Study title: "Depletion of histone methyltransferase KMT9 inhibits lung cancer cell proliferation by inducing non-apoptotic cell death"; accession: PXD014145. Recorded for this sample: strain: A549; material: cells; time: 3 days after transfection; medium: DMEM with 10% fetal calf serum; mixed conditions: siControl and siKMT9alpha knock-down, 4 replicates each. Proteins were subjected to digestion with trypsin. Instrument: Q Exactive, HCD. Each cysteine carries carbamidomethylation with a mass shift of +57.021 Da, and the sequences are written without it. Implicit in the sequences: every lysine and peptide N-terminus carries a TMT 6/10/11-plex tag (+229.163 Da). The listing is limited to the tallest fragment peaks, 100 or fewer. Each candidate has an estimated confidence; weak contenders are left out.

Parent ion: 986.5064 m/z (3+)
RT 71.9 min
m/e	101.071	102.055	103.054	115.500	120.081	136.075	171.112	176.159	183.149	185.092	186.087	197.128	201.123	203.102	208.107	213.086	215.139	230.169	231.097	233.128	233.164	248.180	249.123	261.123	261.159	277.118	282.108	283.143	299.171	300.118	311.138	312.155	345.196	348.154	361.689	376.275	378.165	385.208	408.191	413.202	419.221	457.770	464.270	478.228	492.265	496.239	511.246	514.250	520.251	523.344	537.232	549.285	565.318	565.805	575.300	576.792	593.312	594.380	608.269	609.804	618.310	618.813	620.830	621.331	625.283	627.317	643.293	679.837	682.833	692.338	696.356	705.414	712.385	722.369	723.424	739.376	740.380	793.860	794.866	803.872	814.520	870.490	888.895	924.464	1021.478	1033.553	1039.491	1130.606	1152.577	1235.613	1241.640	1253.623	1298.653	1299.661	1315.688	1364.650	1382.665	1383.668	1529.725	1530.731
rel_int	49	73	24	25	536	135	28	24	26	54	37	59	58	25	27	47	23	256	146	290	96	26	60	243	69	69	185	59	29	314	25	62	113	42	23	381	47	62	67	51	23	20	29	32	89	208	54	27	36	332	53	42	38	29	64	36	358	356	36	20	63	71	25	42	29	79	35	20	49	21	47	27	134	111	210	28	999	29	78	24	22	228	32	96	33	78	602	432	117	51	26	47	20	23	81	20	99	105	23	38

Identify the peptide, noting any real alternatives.
1. DFTFPSDITEFLGQPYFEAFK, 99%

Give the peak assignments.
b4 740.380, b7 1039.491, F immonium 120.081, y7 1130.606, y1 376.275, b3 593.312, y3 594.380, y2 523.344, int. PSD 300.118, int. PY-CO 233.128, intact tag 230.169, int. PY 261.123, y5 870.490, y4 723.424, int. PSD-H2O 282.108, int. TE 231.097, Y immonium 136.075, a4 712.385, b8 1152.577, b1 345.196, b4-H2O 722.369, b10 isotope 1383.668, b10 1382.665, int. FL-CO 233.164, b6 924.464, b2 492.265, y9 1315.688, y6 1033.553, E immonium 102.055, int. EF 277.118, int. FL 261.159, int. PYF 408.191, b3-H2O 575.300, int. FT 249.123, int. YF-CO 283.143, int. IT-H2O 197.128, int. PS 185.092, int. PYFE 537.232, int. PSDI 413.202, b9-H2O 1235.613, Q immonium 101.071, int. TE-H2O 213.086, b9 1253.623, int. TEF 378.165, int. FEA 348.154, b11 isotope 1530.731, a3 565.318, int. GQ 186.087, int. PYFEA 608.269, int. PSDITE 643.293, b7-H2O 1021.478, y7(2+) 565.805, int. LGQ 299.171, a2 464.270, int. LG 171.112, int. PSDIT 514.250, y4-H2O 705.414, y8-NH3 1241.640, int. TE-CO 203.102, int. YF 311.138, y8-H2O(2+) 620.830, int. IT 215.139, y9-NH3 isotope 1299.661, b11 1529.725, b10-H2O 1364.650, y9-NH3 1298.653

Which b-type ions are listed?
b1, b2, b3, b4, b6, b7, b8, b9, b10 and b11.

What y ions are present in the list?
y1, y2, y3, y4, y5, y6, y7 and y9.

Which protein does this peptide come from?
Nucleolus and neural progenitor protein (NEPRO, Q6NW34), residues 219 to 239.